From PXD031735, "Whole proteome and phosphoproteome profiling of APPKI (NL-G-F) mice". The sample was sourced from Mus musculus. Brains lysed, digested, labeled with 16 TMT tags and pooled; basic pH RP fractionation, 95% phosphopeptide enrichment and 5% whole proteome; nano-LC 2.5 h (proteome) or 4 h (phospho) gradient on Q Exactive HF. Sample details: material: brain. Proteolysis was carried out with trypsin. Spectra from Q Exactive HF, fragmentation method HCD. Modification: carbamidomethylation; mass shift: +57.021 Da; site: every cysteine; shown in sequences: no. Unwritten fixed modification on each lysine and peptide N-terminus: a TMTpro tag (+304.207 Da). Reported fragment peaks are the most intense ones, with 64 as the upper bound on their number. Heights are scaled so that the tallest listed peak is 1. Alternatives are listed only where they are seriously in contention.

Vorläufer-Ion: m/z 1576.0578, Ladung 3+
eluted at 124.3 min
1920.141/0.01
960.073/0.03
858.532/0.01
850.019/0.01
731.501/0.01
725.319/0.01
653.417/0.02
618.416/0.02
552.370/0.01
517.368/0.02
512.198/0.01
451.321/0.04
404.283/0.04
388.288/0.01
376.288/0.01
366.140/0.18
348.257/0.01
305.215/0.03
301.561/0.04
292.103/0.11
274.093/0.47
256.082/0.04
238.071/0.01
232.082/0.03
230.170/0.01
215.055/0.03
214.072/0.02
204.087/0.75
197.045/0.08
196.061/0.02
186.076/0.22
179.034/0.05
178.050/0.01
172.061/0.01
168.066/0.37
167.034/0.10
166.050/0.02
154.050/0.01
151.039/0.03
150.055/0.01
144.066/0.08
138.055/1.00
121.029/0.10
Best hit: VLTLANFTTK, glycosylated (about 3010 Da of glycan, composition uncertain) - 90%
Measured neutral mass: 4725.152 Da
Annotated peaks: 451.321 [y1], 552.370 [y2], 653.417 [y3], 404.283 [b1], 517.368 [b2], 618.416 [b3], 731.501 [b4], 376.288 [a1], 138.055 [oxonium HexNAc fragment], 144.066 [oxonium HexNAc fragment], 168.066 [oxonium HexNAc-2H2O], 186.076 [oxonium HexNAc-H2O], 204.087 [oxonium HexNAc], 366.140 [oxonium HexHexNAc], 512.198 [oxonium HexHexNAcFuc], 858.532 [Y0 2+], 960.073 [Y1 2+], 305.215 [intact tag]